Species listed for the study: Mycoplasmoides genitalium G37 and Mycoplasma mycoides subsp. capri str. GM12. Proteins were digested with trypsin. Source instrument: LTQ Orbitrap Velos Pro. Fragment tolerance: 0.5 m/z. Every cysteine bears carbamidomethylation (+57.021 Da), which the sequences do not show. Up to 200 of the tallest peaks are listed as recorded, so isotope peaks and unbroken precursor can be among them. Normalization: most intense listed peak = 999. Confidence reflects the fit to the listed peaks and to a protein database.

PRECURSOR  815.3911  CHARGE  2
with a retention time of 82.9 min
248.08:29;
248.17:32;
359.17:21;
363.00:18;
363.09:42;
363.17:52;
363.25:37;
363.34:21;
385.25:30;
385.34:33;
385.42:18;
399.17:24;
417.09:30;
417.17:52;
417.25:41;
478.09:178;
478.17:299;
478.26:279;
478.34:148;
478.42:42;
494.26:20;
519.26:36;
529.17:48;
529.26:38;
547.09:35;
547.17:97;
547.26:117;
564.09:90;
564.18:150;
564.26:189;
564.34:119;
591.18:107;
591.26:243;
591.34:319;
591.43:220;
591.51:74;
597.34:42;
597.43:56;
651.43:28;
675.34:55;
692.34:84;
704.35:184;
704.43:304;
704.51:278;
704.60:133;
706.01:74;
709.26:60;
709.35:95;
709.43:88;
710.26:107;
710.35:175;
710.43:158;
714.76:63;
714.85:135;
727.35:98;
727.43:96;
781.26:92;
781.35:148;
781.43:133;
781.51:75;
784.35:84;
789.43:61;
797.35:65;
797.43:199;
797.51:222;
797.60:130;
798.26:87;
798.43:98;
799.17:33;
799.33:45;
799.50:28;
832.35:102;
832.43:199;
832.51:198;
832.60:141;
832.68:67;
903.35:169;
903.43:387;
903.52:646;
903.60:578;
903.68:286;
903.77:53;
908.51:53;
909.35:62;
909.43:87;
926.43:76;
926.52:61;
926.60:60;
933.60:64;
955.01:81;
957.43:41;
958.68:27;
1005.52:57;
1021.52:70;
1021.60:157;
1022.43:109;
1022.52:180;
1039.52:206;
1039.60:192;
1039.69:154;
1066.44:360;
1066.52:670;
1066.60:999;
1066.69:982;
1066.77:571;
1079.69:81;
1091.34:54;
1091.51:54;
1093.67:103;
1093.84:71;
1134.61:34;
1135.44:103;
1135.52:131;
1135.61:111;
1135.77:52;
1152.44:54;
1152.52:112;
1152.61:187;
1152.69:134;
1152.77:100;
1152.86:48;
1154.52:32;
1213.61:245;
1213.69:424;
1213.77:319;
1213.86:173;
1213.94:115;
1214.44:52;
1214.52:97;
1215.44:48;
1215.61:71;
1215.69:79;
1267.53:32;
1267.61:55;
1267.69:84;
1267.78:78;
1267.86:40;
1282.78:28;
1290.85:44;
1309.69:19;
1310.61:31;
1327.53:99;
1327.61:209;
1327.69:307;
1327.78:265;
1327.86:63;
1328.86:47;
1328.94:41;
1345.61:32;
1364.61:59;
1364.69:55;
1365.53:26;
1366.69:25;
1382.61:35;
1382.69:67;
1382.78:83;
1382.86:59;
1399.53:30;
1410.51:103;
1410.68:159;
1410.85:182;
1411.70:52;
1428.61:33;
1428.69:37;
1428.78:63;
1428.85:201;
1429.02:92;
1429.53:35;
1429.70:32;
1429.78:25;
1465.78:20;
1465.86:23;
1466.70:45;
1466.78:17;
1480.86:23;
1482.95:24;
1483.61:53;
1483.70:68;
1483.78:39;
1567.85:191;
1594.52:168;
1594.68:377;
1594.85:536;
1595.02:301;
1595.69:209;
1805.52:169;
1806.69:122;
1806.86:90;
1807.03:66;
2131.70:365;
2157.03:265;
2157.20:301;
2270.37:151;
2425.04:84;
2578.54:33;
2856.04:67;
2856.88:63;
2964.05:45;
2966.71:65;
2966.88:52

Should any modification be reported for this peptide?
No.

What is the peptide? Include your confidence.
SNTNFYAQIIDDTK
Probability: 99%

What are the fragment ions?
248.17 -> y2, 363.17 -> y3, 478.17 -> y4, 591.34 -> y5, 704.43 -> y6, 832.43 -> y7, 903.52 -> y8, 1066.60 -> y9, 1213.69 -> y10, 1327.69 -> y11, 1428.85 -> y12, 714.85 -> y12(2+), 417.17 -> b4, 564.26 -> b5, 727.35 -> b6, 926.43 -> b8, 1039.52 -> b9, 1152.61 -> b10, 1267.69 -> b11, 1382.78 -> b12, 1483.70 -> b13, 1309.69 -> y11-H2O, 1310.61 -> y11-NH3, 1410.68 -> y12-H2O, 399.17 -> b4-H2O, 547.26 -> b5-NH3, 709.35 -> b6-H2O, 710.35 -> b6-NH3, 781.35 -> b7-NH3, 908.51 -> b8-H2O, 909.43 -> b8-NH3, 1021.60 -> b9-H2O, 1022.52 -> b9-NH3, 1134.61 -> b10-H2O, 1135.52 -> b10-NH3, 1364.61 -> b12-H2O, 1465.86 -> b13-H2O, 1466.70 -> b13-NH3, 1022.43 -> b9-H2O M+1

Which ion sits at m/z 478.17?
The signal at m/z 478.17 corresponds to y4, namely the last 4 residues (DDTK), charge 1+.

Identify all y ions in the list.
y2, y3, y4, y5, y6, y7, y8, y9, y10, y11 and y12.

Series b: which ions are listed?
b4, b5, b6, b8, b9, b10, b11, b12 and b13.